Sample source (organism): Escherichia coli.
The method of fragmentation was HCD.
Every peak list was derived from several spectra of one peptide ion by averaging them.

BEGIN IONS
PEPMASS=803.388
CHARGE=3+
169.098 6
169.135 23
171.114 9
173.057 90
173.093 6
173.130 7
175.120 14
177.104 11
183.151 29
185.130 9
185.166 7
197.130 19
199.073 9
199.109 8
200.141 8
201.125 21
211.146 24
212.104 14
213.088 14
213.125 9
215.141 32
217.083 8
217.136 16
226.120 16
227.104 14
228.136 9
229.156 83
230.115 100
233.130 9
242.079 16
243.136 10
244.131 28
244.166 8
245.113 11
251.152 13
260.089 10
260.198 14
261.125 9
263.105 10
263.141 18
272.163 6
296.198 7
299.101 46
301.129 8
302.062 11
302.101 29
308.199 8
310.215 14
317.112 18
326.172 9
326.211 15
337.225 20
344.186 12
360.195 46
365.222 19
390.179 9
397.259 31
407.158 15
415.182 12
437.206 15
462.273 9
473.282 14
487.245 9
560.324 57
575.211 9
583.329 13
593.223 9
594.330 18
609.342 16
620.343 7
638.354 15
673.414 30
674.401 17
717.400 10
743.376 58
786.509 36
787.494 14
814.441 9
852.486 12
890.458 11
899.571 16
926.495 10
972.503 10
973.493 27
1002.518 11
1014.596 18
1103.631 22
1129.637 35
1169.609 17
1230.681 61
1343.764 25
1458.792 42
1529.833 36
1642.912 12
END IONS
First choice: ESGFDGE(+43.99)LADLTDDILIYHLK (confidence 98%)
Modifications: carboxylation on E7
Explained intensity: 24%
Protein match: Protein YihD (yihD, P0ADP9)
Location: 35-55
Species: Escherichia coli
Order not fixed by the main ion series: E1-S2, G3-G6, L20-K21
Peaks accounted for: 1230.681 -> y10 | 560.324 -> y4 | 1458.792 -> y12 | 1529.833 -> y13 | 1129.637 -> y9 | 397.259 -> y3 | 673.414 -> y5 | 1343.764 -> y11 | 1014.596 -> y8 | 899.571 -> y7 | 407.158 -> internal-SGFD | 260.198 -> y2 | 1642.912 -> y14 | 415.182 -> internal-GE(+43.99)LA | 199.073 -> b2-H2O | 575.211 -> b6-H2O | 593.223 -> b6 | 217.083 -> b2